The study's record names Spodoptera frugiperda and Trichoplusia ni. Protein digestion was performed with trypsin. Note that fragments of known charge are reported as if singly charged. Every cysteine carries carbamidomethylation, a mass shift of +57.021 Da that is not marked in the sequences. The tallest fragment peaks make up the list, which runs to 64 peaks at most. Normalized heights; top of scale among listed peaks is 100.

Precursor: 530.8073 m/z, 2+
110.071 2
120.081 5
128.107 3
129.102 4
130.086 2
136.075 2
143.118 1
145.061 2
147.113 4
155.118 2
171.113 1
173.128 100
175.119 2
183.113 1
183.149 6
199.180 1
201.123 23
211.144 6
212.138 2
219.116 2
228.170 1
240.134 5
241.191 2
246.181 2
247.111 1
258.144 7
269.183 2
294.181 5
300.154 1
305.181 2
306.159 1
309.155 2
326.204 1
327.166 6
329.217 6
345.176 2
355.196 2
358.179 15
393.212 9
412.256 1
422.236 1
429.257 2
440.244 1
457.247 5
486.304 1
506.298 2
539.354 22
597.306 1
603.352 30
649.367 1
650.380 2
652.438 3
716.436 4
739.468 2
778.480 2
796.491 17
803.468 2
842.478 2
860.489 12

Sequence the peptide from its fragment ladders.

Neutral mass 1059.600 Da (precursor m/z 530.8073, 2+).

Reading the y ions from the C-terminus, with water plus a proton (19.018) as the start:
y1 147.113: +128.095 = K
y2 246.181: +99.068 = V
y3 393.212: +147.031 = M(+15.99)
y4 506.298: +113.086 = L/I
y5 603.352: +97.054 = P
y6 716.436: +113.084 = L/I
y7 803.468: +87.032 = S
y8 860.489: +57.021 = G
From the last y ion to the whole peptide (MH+): 200.12 = a gap that could be L/I + S, or T + V

b ions: N-terminus first, starting mass one proton (1.007):
b2 201.123: +200.116 = a gap that could be L/I + S, or T + V
b3 258.144: +57.021 = G
b4 345.176: +87.032 = S

Partial sequence: [200.116]GSLPLM[+15.9949]VK. Read L as L or I.

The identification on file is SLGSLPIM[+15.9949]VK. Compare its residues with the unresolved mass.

The gap of 200.116 is SL, calculated 200.116.
Total: 1059.600 Da calculated, 1059.600 Da from the precursor.

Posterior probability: 0.99
Assigned peaks: 129.10 [y1-H2O], 130.09 [y1-NH3], 143.12 [int(LG-CO)], 145.06 [int(GS)], 147.11 [y1], 171.11 [int(LG)], 173.13 [a2], 183.11 [b2-H2O], 183.15 [int(LP-CO)], 201.12 [b2], 211.14 [int(LP)], 219.12 [int(M[+15.9949]V-CO)], 228.17 [y2-H2O], 240.13 [b3-H2O], 246.18 [y2], 247.11 [int(M[+15.9949]V)], 258.14 [b3], 327.17 [b4-H2O], 329.22 [y3-CH4SO], 345.18 [b4], 355.20 [int(GSLP)], 358.18 [int(PIM[+15.9949])], 393.21 [y3], 422.24 [y8-NH3++], 457.25 [int(PIM[+15.9949]V)], 506.30 [y4], 539.35 [y5-CH4SO], 603.35 [y5], 650.38 [b7-H2O], 652.44 [y6-CH4SO], 716.44 [y6], 739.47 [y7-CH4SO], 796.49 [y8-CH4SO], 803.47 [y7], 842.48 [y8-H2O], 860.49 [y8]